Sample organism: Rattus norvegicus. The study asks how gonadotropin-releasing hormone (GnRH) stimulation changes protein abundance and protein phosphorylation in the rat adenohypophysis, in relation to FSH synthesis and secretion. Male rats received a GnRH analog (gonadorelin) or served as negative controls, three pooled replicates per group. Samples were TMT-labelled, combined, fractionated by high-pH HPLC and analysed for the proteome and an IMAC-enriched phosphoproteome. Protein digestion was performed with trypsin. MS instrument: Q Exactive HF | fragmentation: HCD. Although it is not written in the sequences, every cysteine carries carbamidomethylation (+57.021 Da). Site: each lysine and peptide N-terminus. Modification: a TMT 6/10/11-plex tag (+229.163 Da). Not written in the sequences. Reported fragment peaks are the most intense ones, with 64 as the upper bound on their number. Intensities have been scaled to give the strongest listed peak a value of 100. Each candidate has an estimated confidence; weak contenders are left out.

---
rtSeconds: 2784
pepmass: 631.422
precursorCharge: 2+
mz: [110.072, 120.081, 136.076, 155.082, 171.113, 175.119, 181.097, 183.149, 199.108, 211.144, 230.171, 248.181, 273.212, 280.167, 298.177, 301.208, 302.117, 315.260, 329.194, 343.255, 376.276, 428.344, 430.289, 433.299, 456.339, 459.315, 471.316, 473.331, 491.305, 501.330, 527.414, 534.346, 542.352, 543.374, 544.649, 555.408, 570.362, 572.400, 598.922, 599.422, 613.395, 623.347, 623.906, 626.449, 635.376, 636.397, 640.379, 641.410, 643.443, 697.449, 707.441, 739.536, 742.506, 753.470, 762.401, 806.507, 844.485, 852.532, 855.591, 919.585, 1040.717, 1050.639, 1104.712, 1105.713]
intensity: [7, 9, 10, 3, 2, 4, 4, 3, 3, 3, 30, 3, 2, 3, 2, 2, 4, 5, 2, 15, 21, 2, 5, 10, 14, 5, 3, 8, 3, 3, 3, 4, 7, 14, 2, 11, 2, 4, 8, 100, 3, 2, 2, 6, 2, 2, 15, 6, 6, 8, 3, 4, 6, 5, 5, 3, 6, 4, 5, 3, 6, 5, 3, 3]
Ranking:
  LIVALM[+15.9949]K	very likely, 85%
  IIVAIM[+15.9949]K	long shot, 5%
  ILVALM[+15.9949]K	long shot, 5%
Mass alone cannot separate the I and L versions.
Molecular formula: C53[13C]8H110N10[15N]2O13S
Theoretical neutral mass: 1260.8245 Da
Matched intensity: 53%
Backbone bonds with an ion: 6 of 6
Measured neutral mass: 1260.829 Da
Interpreted peaks (top candidate):
- 599.42: precursor-64^2+
- 230.17: intact tag
- 376.28: y(1)
- 343.26: b(1)
- 456.34: b(2)
- 555.41: b(3)
- 626.45: b(4)
- 742.51: y(5)-64
- 855.59: y(6)-64
- 315.26: a(1)
- 459.32: y(2)-64
- 739.54: b(5)
- 572.40: y(3)-64
- 707.44: y(4)
- 806.51: y(5)
- 919.59: y(6)
- 527.41: a(3)
- 636.40: y(3)
- 428.34: a(2)